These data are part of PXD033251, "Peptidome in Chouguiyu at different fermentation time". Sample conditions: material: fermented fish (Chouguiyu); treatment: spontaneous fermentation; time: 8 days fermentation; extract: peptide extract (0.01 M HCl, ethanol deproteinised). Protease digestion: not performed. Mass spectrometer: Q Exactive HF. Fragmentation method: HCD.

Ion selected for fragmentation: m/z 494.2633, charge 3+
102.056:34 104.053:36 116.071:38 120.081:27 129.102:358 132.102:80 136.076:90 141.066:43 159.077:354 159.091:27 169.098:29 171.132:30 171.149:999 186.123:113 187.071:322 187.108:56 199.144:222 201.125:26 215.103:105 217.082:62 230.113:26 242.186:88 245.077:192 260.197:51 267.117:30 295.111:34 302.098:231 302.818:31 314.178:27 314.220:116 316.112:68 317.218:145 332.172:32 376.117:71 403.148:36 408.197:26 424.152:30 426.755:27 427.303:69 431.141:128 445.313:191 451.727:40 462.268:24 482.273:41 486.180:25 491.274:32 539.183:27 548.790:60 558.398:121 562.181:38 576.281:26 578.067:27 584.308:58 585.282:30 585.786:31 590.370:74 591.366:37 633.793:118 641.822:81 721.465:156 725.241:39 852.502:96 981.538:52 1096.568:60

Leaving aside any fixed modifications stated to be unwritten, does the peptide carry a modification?
No, there is none to report.

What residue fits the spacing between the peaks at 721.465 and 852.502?
The residue mass of methionine (M) is 131.040, which matches the gap of 131.037.

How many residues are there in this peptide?
A total of 13 residues.

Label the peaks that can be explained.
132.102: y1 +L; 260.197: y2 +K; 317.218: y3 +G; 445.313: y4 +K; 558.398: y5 +L; 721.465: y6 +Y; 852.502: y7 +M; 426.755: y7²⁺; 981.538: y8 +E; 491.274: y8²⁺; 1096.568: y9 +D; 548.790: y9²⁺; 584.308: y10²⁺ +A; 641.822: y11²⁺ +D; 199.144: b2 +VV; 242.186: y2-H2O; 427.303: y4-H2O; 482.273: y8-H2O²⁺; 171.149: a2; 159.077: int. DA-CO; 186.123: int. KG; 187.071: int. DA; 187.108: int. VD-CO; 215.103: int. VD; 217.082: int. DE-CO; 245.077: int. DE; 267.117: int. MY-CO; 295.111: int. MY; 302.098: int. DAD; 314.220: int. KGK; 316.112: int. ADE; 376.117: int. DEM; 408.197: int. MYL; 424.152: int. EMY; 431.141: int. DADE; 539.183: int. DEMY; 102.056: immonium E; 104.053: immonium M; 136.076: immonium Y

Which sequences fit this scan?
VVDADEMYLKGKL (confidence 0.99)

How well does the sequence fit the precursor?
Calc. m/z 494.2620, error +2.5 ppm.

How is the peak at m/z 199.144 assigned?
At m/z 199.144 the ion is b2, which denotes the first 2 residues (VV), charge 1+.